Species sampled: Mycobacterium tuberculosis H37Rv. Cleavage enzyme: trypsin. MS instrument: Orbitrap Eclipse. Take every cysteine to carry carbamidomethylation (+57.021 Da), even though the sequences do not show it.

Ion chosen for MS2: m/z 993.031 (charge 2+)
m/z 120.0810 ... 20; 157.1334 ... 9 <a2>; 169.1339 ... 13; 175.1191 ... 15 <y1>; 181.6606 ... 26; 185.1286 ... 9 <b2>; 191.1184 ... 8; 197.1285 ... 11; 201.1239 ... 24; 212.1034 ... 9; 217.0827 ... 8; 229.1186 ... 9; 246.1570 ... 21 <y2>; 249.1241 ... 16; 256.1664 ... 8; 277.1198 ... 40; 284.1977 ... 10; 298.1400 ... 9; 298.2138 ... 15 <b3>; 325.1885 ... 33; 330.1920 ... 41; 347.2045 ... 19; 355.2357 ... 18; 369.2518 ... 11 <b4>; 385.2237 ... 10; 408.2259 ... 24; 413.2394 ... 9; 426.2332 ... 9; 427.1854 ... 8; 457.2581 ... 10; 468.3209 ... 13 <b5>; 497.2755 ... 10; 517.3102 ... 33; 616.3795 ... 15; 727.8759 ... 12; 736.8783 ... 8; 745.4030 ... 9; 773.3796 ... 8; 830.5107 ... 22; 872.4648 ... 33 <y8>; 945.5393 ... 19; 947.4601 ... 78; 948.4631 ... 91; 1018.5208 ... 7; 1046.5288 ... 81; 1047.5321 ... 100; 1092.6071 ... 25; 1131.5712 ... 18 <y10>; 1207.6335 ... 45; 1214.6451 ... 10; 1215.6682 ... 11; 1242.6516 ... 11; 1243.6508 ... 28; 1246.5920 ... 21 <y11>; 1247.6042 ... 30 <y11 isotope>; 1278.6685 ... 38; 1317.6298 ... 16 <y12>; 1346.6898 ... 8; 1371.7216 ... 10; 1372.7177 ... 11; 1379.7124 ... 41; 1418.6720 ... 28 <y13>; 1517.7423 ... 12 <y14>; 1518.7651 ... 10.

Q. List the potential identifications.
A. LALAVVTADCVPVLMADAR 99%
Likely co-fragmented peptide: DISEYTADFDTLVGIATR [z=2] - b2 229.12, y3 347.20, y5 517.31, y6 616.38, y8 830.51, y9 945.54, y10 1092.61, y11 1207.63, y12 1278.67, y13 1379.71